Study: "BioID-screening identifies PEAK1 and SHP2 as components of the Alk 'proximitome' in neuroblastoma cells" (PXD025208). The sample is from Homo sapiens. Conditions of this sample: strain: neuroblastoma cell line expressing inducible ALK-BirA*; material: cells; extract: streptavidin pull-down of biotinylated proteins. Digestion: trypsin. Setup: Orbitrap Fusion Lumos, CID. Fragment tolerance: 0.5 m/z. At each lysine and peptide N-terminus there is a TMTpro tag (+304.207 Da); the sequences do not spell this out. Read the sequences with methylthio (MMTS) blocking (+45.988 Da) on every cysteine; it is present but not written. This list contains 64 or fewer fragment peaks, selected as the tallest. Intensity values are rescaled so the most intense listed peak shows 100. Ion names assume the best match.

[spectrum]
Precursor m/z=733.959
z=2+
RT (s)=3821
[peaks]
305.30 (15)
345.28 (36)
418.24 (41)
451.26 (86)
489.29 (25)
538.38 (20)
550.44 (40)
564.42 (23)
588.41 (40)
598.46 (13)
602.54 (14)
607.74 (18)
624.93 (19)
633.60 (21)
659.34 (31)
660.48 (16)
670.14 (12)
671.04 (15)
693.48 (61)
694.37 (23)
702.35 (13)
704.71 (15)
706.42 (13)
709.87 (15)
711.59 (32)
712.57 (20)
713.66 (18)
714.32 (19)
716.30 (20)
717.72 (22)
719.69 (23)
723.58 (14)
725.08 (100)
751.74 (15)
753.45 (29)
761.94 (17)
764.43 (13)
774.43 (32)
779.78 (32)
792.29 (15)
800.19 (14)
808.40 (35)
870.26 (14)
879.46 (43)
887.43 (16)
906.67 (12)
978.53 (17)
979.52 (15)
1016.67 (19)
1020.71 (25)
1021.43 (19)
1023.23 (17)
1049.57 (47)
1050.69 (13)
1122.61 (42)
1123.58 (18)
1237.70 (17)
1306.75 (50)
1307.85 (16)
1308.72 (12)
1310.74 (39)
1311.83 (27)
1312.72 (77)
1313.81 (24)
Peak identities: {"y_1": 451.26, "y_3": 693.48, "y_4": 808.40, "y_5": 879.46, "y_6": 978.53, "y_7": 1049.57, "b_1": 418.24, "b_2": 489.29, "b_3": 588.41, "b_4": 659.34, "b_5": 774.43, "b_6": 887.43, "b_7": 1016.67, "precursor-H2O++": 725.08, "b_4 M+1": 660.48, "y_3 M+1": 694.37, "y_7 M+1": 1050.69}
Sequence: LAVADLEK
Match confidence: 0.99
PTMs: only the fixed ones | Molecular formula: C54[13C]14H117N11[15N]4O19 | Intensity explained: 39% | Bond coverage: 7 of 7 | From protein: Centromere protein F (CENPF, P49454) | Observed mass: 1465.903 Da | Residues the ladder does not order: none